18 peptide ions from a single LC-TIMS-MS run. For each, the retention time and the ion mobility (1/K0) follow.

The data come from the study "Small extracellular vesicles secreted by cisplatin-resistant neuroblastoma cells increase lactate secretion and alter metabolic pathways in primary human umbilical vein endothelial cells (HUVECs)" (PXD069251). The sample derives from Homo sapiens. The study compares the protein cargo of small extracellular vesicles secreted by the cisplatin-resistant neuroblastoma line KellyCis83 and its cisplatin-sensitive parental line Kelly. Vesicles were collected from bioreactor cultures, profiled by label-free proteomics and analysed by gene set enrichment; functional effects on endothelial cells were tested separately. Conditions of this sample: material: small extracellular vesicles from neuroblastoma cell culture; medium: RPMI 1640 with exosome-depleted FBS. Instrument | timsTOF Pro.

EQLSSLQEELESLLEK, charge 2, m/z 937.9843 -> 1/K0 1.137, RT 57.3 min
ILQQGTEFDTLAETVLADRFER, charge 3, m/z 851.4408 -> 1/K0 1.065, RT 51.1 min
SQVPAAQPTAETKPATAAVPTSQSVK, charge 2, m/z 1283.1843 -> 1/K0 1.280, RT 20.5 min
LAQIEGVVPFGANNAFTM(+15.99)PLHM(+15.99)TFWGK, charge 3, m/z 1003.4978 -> 1/K0 1.044, RT 50.9 min
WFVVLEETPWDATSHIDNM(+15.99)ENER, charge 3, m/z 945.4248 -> 1/K0 0.976, RT 48.7 min
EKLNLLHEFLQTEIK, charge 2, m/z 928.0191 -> 1/K0 1.173, RT 41.5 min
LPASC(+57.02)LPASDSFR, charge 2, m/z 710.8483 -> 1/K0 0.972, RT 28.5 min
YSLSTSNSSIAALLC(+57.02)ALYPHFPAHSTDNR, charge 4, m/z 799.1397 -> 1/K0 0.992, RT 54.9 min
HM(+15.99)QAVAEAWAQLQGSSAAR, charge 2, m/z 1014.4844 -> 1/K0 1.148, RT 29.3 min
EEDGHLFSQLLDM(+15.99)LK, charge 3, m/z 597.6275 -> 1/K0 0.834, RT 48.9 min
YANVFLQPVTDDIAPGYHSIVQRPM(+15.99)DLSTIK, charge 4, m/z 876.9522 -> 1/K0 1.041, RT 44.0 min
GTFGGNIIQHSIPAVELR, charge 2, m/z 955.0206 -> 1/K0 1.217, RT 39.0 min
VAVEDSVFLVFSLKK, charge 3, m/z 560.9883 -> 1/K0 0.837, RT 48.4 min
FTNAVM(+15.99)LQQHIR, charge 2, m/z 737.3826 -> 1/K0 1.042, RT 20.7 min
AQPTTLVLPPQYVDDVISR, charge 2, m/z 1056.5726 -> 1/K0 1.202, RT 47.7 min
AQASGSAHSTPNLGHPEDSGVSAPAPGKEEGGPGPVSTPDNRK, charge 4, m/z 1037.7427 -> 1/K0 1.103, RT 18.1 min
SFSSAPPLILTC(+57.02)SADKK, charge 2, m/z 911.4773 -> 1/K0 1.238, RT 31.3 min
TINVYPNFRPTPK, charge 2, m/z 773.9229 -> 1/K0 1.038, RT 26.2 min